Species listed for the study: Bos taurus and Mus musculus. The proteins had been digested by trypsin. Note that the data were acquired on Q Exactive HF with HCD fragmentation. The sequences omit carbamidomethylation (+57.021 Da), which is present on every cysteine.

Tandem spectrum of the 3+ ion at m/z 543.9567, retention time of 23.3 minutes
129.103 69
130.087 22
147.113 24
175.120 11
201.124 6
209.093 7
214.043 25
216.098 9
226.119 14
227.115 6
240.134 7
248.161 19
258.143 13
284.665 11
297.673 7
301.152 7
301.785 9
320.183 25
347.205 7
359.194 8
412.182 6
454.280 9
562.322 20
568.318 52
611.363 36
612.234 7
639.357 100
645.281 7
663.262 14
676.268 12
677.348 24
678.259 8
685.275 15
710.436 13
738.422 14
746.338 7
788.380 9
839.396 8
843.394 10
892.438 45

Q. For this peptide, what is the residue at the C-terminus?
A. Lysine (K)

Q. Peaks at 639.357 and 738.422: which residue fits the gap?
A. gap=99.065; residue=valine (V); residue mass=99.068

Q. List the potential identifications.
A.
  SRPLNAVSQDGKETK [99%]

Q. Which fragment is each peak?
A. 147.113 is y1, 248.161 is y2, 562.322 is y5, 677.348 is y6, 892.438 is y8, 454.280 is b4, 568.318 is b5, 284.665 is b5 2+, 639.357 is b6, 320.183 is b6 2+, 738.422 is b7, 129.103 is y1-H2O, 130.087 is y1-NH3, 359.194 is y3-H2O, 788.380 is y7-NH3, 227.115 is b2-NH3, 611.363 is a6, 710.436 is a7, 216.098 is internal-SQ, 240.134 is internal-KE-H2O, 258.143 is internal-KE, 301.152 is internal-DGK